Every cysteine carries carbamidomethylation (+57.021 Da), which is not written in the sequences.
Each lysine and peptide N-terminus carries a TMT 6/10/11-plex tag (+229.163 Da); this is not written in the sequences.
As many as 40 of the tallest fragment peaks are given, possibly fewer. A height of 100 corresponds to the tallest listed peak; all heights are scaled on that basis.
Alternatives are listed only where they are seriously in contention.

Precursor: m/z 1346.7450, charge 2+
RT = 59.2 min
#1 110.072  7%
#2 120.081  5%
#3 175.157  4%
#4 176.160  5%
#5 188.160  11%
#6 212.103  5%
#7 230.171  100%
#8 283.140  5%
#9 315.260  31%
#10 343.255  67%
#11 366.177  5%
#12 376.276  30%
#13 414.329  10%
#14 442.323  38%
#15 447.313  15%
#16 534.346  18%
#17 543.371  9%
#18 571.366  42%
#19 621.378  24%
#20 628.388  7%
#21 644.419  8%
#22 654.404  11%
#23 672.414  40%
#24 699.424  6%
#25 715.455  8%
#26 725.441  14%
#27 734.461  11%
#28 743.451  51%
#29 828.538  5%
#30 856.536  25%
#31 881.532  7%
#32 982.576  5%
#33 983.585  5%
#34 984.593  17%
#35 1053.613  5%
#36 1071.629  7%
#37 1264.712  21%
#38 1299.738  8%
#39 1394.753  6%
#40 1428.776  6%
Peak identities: [(376.276, "y1"), (447.313, "y2"), (534.346, "y3"), (621.378, "y4"), (734.461, "y5"), (881.532, "y6"), (982.576, "y7"), (1053.613, "y8"), (1264.712, "y11"), (343.255, "b1"), (442.323, "b2"), (571.366, "b3"), (672.414, "b4"), (743.451, "b5"), (856.536, "b6"), (984.593, "b7"), (1071.629, "b8"), (1299.738, "b10"), (1428.776, "b11"), (654.404, "b4-18"), (725.441, "b5-18"), (315.260, "a1"), (414.329, "a2"), (543.371, "a3"), (644.419, "a4"), (715.455, "a5"), (828.538, "a6"), (212.103, "PGG internal"), (283.140, "PGGA internal"), (120.081, "immonium F"), (230.171, "whole tag"), (983.585, "y7 13C")]
Best hit: LVETAIQSLDEPGGATFLSSAK - confident, 99%
Modifications: only the fixed ones; Explained intensity: 93%; Bond coverage: 18 of 21; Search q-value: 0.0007; Source protein: E3 ubiquitin-protein ligase TRIM63 (Trim63, Q38HM4); Protein positions: 259-280; Residues the ladder does not order: L9-D10, P12-G14

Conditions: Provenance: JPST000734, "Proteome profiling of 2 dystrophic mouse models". Organism(s): Mus musculus. Recorded for this sample: strain: C57BL/6 background; material: tibialis anterior muscle; health: mixed: healthy and Duchenne muscular dystrophy models; time: 16 weeks of age; multiplexed genotypes: wild type, mdx, mdx52 (3 mice each); fraction: IEF fraction 29. The digest was prepared with trypsin. The spectra come from Q Exactive, and fragmentation was by HCD.